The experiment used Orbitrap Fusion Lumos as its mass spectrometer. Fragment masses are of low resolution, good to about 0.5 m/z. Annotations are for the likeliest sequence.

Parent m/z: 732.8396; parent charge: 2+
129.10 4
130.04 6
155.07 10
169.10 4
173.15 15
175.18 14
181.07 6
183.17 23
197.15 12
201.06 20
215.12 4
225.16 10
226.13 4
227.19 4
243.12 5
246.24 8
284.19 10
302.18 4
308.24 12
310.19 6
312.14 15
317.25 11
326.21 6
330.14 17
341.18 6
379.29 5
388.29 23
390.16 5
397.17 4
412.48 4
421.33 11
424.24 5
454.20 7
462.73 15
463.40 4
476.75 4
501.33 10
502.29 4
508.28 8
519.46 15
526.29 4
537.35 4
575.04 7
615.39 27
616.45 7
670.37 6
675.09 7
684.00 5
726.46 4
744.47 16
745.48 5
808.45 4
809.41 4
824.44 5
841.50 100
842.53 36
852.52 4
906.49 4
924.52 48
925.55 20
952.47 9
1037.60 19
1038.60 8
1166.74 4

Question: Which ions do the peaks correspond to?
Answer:
y1 +R 175.18
y2 +A 246.24
y3 +A 317.25
y4 +A 388.29
y5 +I 501.33
y6 +N 615.39
y6^2 308.24
y7 +E 744.47
y8 +P 841.50
y8^2 421.33
b2 +EA 201.06
b3 +E 330.14
y7-18 726.46
y8-17 824.44
y9-98 924.52
y9-98^2 462.73
y10-98 1037.60
y10-98^2 519.46
y11-98 1166.74
b2-18 183.17
b3-18 312.14
b5-98 526.29
a2 173.15
a3 302.18
y5 13C 502.29
y6 13C 616.45
y7 13C 745.48
y8 13C 842.53
y9-98 13C 925.55
y10-98 13C 1038.60

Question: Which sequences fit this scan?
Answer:
  EAELT(+79.97)PENIAAAR 99%